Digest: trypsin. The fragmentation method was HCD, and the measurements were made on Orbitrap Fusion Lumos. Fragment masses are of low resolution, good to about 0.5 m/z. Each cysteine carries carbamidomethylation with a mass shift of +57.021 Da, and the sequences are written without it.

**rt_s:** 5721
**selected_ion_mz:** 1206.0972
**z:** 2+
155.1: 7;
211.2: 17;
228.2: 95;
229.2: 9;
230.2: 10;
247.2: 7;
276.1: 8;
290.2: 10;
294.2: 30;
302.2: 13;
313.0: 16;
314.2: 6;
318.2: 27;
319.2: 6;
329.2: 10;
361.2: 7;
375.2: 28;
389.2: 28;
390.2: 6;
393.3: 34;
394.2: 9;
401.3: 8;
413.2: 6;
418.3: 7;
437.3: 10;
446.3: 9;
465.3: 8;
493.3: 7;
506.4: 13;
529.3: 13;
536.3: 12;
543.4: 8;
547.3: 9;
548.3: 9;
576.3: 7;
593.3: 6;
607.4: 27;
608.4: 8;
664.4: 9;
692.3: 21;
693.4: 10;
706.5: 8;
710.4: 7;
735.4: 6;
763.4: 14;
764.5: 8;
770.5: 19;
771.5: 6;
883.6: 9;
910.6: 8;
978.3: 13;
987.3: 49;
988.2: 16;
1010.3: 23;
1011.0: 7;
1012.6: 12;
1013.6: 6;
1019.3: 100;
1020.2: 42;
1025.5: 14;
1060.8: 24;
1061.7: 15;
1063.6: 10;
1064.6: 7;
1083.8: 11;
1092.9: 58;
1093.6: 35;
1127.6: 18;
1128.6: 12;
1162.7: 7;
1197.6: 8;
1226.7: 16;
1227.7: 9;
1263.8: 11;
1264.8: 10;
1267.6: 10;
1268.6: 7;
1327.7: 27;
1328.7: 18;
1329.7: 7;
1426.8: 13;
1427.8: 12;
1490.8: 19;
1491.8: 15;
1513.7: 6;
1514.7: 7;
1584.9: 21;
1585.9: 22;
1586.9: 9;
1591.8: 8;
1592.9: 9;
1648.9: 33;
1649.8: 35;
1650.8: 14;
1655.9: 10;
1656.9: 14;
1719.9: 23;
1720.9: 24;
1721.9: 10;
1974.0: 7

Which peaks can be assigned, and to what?
294.2: y2 +M[Oxidation]K
393.3: y3 +V
506.4: y4 +I
607.4: y5 +T
770.5: y6 +Y
883.6: y7 +L
1012.6: y8 +E
1127.6: y9 +D
1226.7: y10 +V
1327.7: y11 +T
1490.8: y12 +Y
1591.8: y13 +T
1648.9: y14 +G
1719.9: y15 +A
1019.3: y18^2 +PGY
1092.9: y19^2 +F
228.2: b2 +VQ
375.2: b3 +F
529.3: b5 +PG
692.3: b6 +Y
763.4: b7 +A
276.1: y2-18
211.2: b2-17
1267.6: b12-17
735.4: a7
664.4: a6 or y11^2
394.2: y3+i
608.4: y5+i
693.4: b6+i
764.5: b7+i
771.5: y6+i
1013.6: y8+i
1128.6: y9+i
1227.7: y10+i
1268.6: b12-17+i
1328.7: y11+i
1491.8: y12+i
1592.9: y13+i
1649.8: y14+i
1720.9: y15+i

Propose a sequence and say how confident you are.
VQFPGYAGTYTVDELYTIVM[Oxidation]K [99%]

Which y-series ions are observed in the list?
y2, y3, y4, y5, y6, y7, y8, y9, y10, y11, y12, y13, y14, y15, y18 and y19.

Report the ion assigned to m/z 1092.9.
The ion y19^2 accounts for m/z 1092.9: the last 19 residues (FPGYAGTYTVDELYTIVMK), charge 2+.

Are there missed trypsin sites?
It has none.